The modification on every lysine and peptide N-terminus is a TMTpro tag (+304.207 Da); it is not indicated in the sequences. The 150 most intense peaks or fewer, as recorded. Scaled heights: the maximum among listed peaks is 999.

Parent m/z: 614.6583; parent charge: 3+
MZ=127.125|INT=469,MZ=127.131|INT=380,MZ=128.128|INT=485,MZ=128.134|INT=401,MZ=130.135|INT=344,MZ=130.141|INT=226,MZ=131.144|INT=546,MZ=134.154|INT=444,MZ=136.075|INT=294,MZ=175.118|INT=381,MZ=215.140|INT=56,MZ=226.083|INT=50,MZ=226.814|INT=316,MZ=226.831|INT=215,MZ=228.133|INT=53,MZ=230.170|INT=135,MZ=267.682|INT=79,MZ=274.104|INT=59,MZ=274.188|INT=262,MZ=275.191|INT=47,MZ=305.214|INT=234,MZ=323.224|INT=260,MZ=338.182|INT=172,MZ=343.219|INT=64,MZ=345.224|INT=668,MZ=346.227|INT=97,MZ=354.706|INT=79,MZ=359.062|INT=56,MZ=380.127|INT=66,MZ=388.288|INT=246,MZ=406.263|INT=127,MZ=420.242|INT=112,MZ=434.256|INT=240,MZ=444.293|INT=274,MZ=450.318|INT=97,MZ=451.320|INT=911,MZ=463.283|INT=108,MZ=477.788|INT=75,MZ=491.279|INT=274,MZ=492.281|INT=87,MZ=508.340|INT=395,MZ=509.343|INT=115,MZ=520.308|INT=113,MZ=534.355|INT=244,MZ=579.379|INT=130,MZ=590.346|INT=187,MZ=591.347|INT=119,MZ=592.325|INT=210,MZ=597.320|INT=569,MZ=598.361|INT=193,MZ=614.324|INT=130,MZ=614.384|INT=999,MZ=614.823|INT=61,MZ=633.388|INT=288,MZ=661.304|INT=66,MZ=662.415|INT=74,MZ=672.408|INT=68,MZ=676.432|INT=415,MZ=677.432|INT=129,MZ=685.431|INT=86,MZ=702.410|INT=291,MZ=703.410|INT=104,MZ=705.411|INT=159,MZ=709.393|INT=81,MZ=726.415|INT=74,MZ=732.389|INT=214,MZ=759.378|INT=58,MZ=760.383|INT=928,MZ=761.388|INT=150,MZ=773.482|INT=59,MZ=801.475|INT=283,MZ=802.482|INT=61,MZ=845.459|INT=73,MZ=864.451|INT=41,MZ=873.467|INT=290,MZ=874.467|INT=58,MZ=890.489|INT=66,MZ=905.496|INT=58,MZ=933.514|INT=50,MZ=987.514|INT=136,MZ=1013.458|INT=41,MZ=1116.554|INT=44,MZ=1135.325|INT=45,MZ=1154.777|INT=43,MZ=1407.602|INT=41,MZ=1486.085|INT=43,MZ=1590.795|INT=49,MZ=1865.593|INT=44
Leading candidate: EYYLNEQM(ox)K
Conf.: secure, 99%
Chemical formula: C70[13C]14H130N14[15N]4O25S | Theoretical neutral mass: 1840.9526 Da | Precursor mass error: +0.2 ppm | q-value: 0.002 | Neutral mass: 1840.953 Da | Order not fixed by the main ion series: none
Peaks accounted for:
* 451.320 = y1 +K
* 598.361 = y2 +M(ox)
* 726.415 = y3 +Q
* 434.256 = b1 +E
* 597.320 = b2 +Y
* 760.383 = b3 +Y
* 873.467 = b4 +L
* 987.514 = b5 +N
* 1116.554 = b6 +E
* 534.355 = y2-CH4SO
* 662.415 = y3-CH4SO
* 709.393 = y3-NH3
* 905.496 = y5-CH4SO
* 406.263 = a1
* 732.389 = a3
* 136.075 = immonium Y
* 305.214 = intact tag
* 127.125 = reporter ion
* 127.131 = reporter ion
* 128.128 = reporter ion
* 128.134 = reporter ion
* 130.135 = reporter ion
* 130.141 = reporter ion
* 131.144 = reporter ion
* 134.154 = reporter ion
* 761.388 = b3 13C
* 874.467 = b4 13C

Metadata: Enzymatic digestion was performed using trypsin. Instrument used: Orbitrap Fusion Lumos.